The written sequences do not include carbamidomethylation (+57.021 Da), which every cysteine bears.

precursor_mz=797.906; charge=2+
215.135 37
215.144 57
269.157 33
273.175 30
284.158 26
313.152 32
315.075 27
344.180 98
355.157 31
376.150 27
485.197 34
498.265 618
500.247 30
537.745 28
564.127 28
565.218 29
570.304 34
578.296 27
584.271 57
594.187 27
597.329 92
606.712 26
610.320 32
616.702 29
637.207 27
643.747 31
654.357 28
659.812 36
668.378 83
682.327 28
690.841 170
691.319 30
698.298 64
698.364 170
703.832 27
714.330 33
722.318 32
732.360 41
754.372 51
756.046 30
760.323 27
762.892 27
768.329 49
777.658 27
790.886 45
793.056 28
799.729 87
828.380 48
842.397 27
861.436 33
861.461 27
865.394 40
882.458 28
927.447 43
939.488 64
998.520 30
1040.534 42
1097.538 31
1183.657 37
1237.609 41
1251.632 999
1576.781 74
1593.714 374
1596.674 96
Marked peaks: {"b2": 215.135, "PNT internal": 313.152, "b3": 344.180, "PNTGD internal": 485.197, "y4": 498.265, "y5": 597.329, "y6": 668.378, "y13-NH3++": 682.327, "y13++": 690.841, "b8": 828.380, "y8": 882.458, "b9": 927.447, "y9": 939.488, "y10": 1040.534, "b11": 1097.538, "y12": 1251.632}
Ranking:
#1 TIEPNTGDVAVPEPR | very high, 99%
Chemical formula: C68H111N19O25
Calculated monoisotopic mass: 1593.7999 Da
Share of listed intensity explained: 52%
Cleavages seen: 9 of 14
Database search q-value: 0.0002
From protein: Ribosome-binding ATPase YchF (ychF, A0A0H3C709)
Location: 37-51
Taxon: Caulobacter vibrioides
Observed mass: 1593.797 Da
Stretches of unproven order: T1-I2, P4-N5, P12-R15

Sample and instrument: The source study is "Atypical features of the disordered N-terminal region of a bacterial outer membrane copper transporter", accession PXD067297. The biological material was derived from Caulobacter vibrioides NA1000. Enzymatic digestion was performed using trypsin. Tandem mass spectra were obtained on timsTOF Pro.